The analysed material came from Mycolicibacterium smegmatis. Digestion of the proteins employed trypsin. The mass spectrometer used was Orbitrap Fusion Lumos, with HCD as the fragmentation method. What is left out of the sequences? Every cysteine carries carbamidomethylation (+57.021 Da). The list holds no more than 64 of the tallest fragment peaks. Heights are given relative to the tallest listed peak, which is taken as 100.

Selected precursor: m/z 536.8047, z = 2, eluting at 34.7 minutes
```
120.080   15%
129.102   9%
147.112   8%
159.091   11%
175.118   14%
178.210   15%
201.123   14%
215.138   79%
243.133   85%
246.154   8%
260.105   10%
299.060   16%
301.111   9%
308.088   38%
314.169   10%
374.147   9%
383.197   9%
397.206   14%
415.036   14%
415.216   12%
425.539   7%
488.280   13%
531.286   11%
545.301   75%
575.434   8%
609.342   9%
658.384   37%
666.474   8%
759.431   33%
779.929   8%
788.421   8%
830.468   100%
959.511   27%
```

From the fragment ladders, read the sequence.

The neutral mass calculated from the precursor m/z 536.8047 and charge 2+ is 1071.595 Da.

y series, read from the C-terminus, beginning at water plus a proton (19.018):
y1 175.118: +156.100 = R
y? 488.280: +313.162 = an unassigned stretch
y? 545.301: +57.021 = G
y? 658.384: +113.083 = L/I
y? 759.431: +101.047 = T
y? 830.468: +71.037 = A
y? 959.511: +129.043 = E
MH+ minus the last y ion: 113.09 = L/I

Starting from a proton (1.007), the b series reads from the N-terminus:
b2 243.133: +242.126 = a gap that may be E + L/I, or K + N (this step gives no order)
b3 314.169: +71.036 = A
b4 415.216: +101.047 = T

Reading, N- to C-terminus: LEATLG[gap 313.162]R (unresolved stretches are given as masses). Any L could be I.

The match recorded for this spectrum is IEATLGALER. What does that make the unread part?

The gap of 313.162 is ALE, calculated 313.164.
Calculated mass 1071.592 Da; observed 1071.595 Da.

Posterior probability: 0.99
Assigned peaks: y1 at 175.118 | a2 at 215.138 | b2 at 243.133 | b3 at 314.169 | b4-H2O at 397.206 | b4 at 415.216 | y4 at 488.280 | y5 at 545.301 | y6 at 658.384 | y7 at 759.431 | y8 at 830.468 | y9 at 959.511